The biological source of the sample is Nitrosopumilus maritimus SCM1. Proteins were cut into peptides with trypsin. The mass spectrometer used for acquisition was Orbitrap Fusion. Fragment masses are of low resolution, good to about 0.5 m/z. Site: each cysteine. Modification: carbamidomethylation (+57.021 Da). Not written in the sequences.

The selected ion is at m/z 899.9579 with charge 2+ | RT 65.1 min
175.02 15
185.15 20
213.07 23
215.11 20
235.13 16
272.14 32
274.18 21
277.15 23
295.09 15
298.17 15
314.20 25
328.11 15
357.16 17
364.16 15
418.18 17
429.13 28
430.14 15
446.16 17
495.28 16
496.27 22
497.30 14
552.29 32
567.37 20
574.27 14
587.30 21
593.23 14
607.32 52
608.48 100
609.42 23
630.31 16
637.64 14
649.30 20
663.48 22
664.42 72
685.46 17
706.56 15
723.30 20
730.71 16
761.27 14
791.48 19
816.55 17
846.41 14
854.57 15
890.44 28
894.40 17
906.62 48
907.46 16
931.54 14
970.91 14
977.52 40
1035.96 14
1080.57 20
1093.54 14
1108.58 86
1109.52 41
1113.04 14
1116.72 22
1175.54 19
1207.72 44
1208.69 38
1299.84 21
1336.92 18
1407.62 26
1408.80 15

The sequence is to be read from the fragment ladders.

The neutral mass of the precursor (m/z 899.9579, 2+) is 1797.901 Da.

y series, read from the C-terminus, starting from water plus a proton (19.018):
y1 175.02: +156.00 = R
y2 274.18: +99.16 = V
y? 663.48: +389.30 = a gap of unknown composition
y? 791.48: +128.00 = K/Q
y? 906.62: +115.14 = D
y? 977.52: +70.90 = A
y? 1108.58: +131.06 = M
y? 1207.72: +99.14 = V
y? 1336.92: +129.20 = E
y? 1407.62: +70.70 = A
What remains between the final y ion and the whole peptide (MH+)? 391.29 = a gap of unknown composition

Result: {391.29}AEVMAD(K/Q){389.30}VR, incomplete where a mass is shown.

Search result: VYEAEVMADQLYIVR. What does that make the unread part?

VYE weighs 391.174, for the gap of 391.29.
LYI weighs 389.231, for the gap of 389.30.
The peptide's calculated mass is 1797.897 Da.

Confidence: 99%
Marked peaks: 175.02 y1; 235.13 a2; 274.18 y2; 364.16 a3; 574.27 b5-H2O; 663.48 y5; 791.48 y6; 906.62 y7; 907.46 y7 isotope; 977.52 y8; 1108.58 y9; 1109.52 y9 isotope; 1207.72 y10; 1208.69 y10 isotope; 1336.92 y11; 1407.62 y12; 1408.80 y12 isotope